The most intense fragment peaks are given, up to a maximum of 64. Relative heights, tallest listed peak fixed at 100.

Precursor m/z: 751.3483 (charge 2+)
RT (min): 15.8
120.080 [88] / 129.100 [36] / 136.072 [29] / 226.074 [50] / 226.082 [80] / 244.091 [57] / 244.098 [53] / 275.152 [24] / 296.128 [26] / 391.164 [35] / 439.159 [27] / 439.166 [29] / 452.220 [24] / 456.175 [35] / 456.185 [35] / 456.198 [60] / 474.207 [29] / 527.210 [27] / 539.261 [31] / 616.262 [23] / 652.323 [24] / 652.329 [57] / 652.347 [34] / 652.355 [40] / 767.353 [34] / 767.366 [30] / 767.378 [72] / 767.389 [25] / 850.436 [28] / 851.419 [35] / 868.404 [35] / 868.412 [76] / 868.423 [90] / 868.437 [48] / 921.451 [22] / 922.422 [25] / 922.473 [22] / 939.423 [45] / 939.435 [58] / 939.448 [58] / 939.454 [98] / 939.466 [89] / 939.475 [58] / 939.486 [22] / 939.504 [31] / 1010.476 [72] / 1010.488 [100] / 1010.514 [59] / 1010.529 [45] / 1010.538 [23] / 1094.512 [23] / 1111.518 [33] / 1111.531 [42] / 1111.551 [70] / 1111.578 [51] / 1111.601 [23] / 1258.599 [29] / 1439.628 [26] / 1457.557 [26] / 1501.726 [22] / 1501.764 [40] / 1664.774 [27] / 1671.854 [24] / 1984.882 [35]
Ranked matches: {"ENFTAATDLSRYN": 0.99}
Modifications: none
Chemical formula: C64H96N18O24
Calculated monoisotopic mass: 1500.6845 Da
Error: -1.6 ppm
Share of listed intensity explained: 32%
Bond coverage: 10 of 12
Organism: Homo sapiens
Measured neutral mass: 1500.682 Da
Peak identities: {"immonium F": 120.08, "b2-H2O": 226.08, "b2": 244.09, "y2": 296.13, "b3": 391.16, "y3": 452.22, "b4-H2O": 474.21, "y4": 539.26, "b6-H2O": 616.26, "y5": 652.35, "y6": 767.37, "y7": 868.41, "y8-H2O": 921.45, "y8-NH3": 922.42, "y8": 939.45, "y9": 1010.49, "y10-NH3": 1094.51, "y10": 1111.53, "y11": 1258.60}

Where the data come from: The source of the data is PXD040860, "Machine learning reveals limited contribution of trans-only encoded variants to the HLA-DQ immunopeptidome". Material from Homo sapiens was analysed. The sample: run type: fraction series; strain: IHW09060; material: HLA-homozygous B lymphoblastoid cells; medium: RPMI with 15% fetal bovine serum and sodium pyruvate; extract: HLA-DQ-bound peptides (SPVL3 antibody affinity eluate); fraction: RP-HPLC fraction 20. Enzyme field: none; sample not digested. The instrument used was TripleTOF 5600.